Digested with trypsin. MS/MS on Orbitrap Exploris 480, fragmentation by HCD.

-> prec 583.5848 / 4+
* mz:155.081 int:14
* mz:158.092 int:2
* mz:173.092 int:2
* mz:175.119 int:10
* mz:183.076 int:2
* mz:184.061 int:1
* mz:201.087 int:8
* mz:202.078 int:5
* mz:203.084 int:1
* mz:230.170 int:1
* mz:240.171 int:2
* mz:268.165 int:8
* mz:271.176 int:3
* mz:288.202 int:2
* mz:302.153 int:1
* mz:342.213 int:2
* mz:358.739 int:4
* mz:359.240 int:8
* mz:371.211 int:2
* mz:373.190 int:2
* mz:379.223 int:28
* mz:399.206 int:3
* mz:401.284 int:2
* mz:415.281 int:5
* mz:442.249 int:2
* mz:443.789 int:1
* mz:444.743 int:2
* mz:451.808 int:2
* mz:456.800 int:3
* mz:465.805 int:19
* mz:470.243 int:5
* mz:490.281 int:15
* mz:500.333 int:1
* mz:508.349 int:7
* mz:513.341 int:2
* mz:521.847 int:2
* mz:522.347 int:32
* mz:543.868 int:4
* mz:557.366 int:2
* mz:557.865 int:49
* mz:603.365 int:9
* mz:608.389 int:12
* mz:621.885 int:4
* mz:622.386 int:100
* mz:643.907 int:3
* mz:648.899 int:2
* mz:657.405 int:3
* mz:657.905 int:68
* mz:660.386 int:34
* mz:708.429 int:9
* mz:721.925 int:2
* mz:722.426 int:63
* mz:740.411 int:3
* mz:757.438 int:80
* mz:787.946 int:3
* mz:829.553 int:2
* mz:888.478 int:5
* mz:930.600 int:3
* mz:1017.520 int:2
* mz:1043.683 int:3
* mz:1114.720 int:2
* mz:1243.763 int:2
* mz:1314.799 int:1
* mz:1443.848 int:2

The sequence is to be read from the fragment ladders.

A neutral mass of 2330.310 Da follows from the precursor at m/z 583.5848 with charge 4+.

The y series is read from the C-terminus and starts from water plus a proton (19.018):
y1 175.119: +156.101 = R
y2 288.202: +113.083 = L/I
y3 359.240: +71.038 = A
y4 490.281: +131.041 = M
y5 603.365: +113.084 = L/I
y6 660.386: +57.021 = G
y7 757.438: +97.052 = P
y8 888.478: +131.040 = M
y9 1017.520: +129.042 = E
From the last y ion to the intact peptide (MH+): 1313.80 = residues not identified by this step

In the b series, reading runs from the N-terminus and begins at a proton (1.007):
b(n) 829.553: +828.546 = residues not identified by this step
b(n) 930.600: +101.047 = T
b(n) 1043.683: +113.083 = L/I
b(n) 1114.720: +71.037 = A
b(n) 1243.763: +129.043 = E
b(n) 1314.799: +71.036 = A
b(n) 1443.848: +129.049 = E

So far the sequence reads [gap 828.546]TLAEAEMPGLMALR, with masses in place of the unread parts. Any L could be I.

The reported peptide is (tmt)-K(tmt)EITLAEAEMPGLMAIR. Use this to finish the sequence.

- (tmt)-K(tmt)EI: calculated 828.547, observed 828.546
Total: 2330.311 Da calculated, 2330.310 Da from the precursor.

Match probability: 0.99
Fragment annotation: 155.08 is int PG; 158.09 is y1-17; 173.09 is int AE-28; 175.12 is y1; 183.08 is int AE-18; 201.09 is int AE; 203.08 is int MA; 230.17 is tag ion; 268.17 is int PGL; 271.18 is y2-17; 288.20 is y2; 302.15 is int GLM; 342.21 is y3-17; 358.74 is b2^2+; 359.24 is y3; 373.19 is int GLMA; 379.22 is y7^2+; 399.21 is int MPGL; 415.28 is b3^2+; 444.74 is y8^2+; 456.80 is b4-18^2+; 465.81 is b4^2+; 470.24 is int PGLMA; 490.28 is y4; 513.34 is b5-18^2+; 522.35 is b5^2+; 557.87 is b6^2+; 603.37 is y5; 622.39 is b7^2+; 648.90 is b8-18^2+; 657.91 is b8^2+; 660.39 is y6; 722.43 is b9^2+; 740.41 is y7-17; 757.44 is y7; 787.95 is b10^2+; 829.55 is b3; 888.48 is y8; 930.60 is b4; 1017.52 is y9; 1043.68 is b5; 1114.72 is b6; 1243.76 is b7; 1314.80 is b8; 1443.85 is b9